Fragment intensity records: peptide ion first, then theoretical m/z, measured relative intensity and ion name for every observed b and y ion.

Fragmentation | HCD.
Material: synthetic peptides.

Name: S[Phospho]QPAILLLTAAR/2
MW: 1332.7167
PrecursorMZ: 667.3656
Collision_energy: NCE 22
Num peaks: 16
175.119 2 y1+
246.156 3 y2+
296.064 17 b2+
317.193 7 y3+
393.117 1 b3+
418.241 14 y4+
464.154 6 b4+
519.837 100 y10++
531.325 16 y5+
577.238 9 b5+
644.409 19 y6+
690.322 2 b6+
757.493 42 y7+
870.577 14 y8+
941.614 8 y9+
1038.667 57 y10+

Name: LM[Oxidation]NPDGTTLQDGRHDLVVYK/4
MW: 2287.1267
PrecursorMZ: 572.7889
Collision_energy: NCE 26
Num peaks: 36
147.113 6 y1+
261.127 28 b2+
310.176 12 y2+
362.873 1 y9+++
375.170 19 b3+
409.245 4 y3+
443.902 5 y11+++
472.222 3 b4+
481.597 13 y12+++
508.313 3 y4+
515.279 14 y13+++
543.806 22 y9++
548.962 3 y14+++
567.969 5 y15+++
587.249 5 b5+
594.281 3 b16+++
601.320 35 y10++
606.311 2 y16+++
621.397 5 y5+
638.662 54 y17+++
644.271 11 b6+
660.327 1 b18+++
665.349 100 y11++
676.676 37 y18+++
714.681 1 b19+++
721.891 46 y12++
725.688 7 y19+++
736.424 2 y6+
745.319 8 b7+
772.415 40 y13++
822.939 6 y14++
846.366 11 b8+
851.450 19 y15++
908.963 8 y16++
957.489 12 y17++
959.450 1 b9+

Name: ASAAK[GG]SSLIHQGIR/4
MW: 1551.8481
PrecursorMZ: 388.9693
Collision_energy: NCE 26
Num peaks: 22
159.076 44 b2+
175.119 10 y1+
230.114 7 b3+
301.151 5 b4+
305.675 40 y5++
345.224 15 y3+
362.217 17 y6++
418.242 18 y10+++
418.759 15 y7++
441.921 39 y11+++
460.253 10 b13+++
462.275 28 y8++
465.600 46 y12+++
473.283 34 y4+
494.611 18 y13+++
505.791 100 y9++
610.342 50 y5+
626.860 28 y10++
662.378 29 y11++
723.426 12 y6+
923.542 6 y8+
1010.574 10 y9+

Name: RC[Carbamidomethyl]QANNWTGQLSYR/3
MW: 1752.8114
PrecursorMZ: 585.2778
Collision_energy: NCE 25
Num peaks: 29
175.119 3 y1+
258.621 2 b4++
315.642 2 b5++
317.139 3 b2+
333.682 1 y5++
338.182 6 y2+
362.193 2 y6++
372.664 13 b6++
412.717 6 y7++
425.214 22 y3+
445.198 8 b3+
465.704 22 b7++
505.756 4 y8++
516.235 23 b4+
538.298 26 y4+
544.738 3 b9++
608.767 2 b10++
630.278 18 b5+
665.309 3 b11++
666.357 12 y5+
723.378 100 y6+
744.321 62 b6+
824.426 85 y7+
930.400 14 b7+
1010.505 8 y8+
1031.448 4 b8+
1088.469 2 b9+
1124.548 2 y9+
1216.528 1 b10+

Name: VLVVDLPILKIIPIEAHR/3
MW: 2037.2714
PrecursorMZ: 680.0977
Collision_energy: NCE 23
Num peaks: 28
175.119 1 y1+
213.160 52 b2+
312.228 22 b3+
361.701 18 y6++
383.215 2 y3+
411.297 6 b4+
418.243 2 y7++
512.258 2 y4+
526.324 3 b5+
538.832 1 y9++
545.865 10 b10++
602.407 19 b11++
625.342 2 y5+
639.408 5 b6+
658.949 6 b12++
700.443 25 y12++
722.394 63 y6+
756.985 11 y13++
814.498 35 y14++
835.478 3 y7+
864.033 65 y15++
913.567 100 y16++
948.562 2 y8+
962.628 3 b9+
970.109 5 y17++
1090.723 4 b10+
1203.807 11 b11+
1316.892 4 b12+

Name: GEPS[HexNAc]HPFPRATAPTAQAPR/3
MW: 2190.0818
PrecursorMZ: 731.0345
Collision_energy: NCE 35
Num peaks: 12
175.119 3 y1+
187.071 3 b2+
272.172 4 y2+
343.209 1 y3+
370.706 1 y7++
618.844 6 y12++
692.378 4 y13++
740.405 6 y7+
740.905 100 y14++
809.434 14 y15++
983.527 4 y10+
1003.016 7 y17++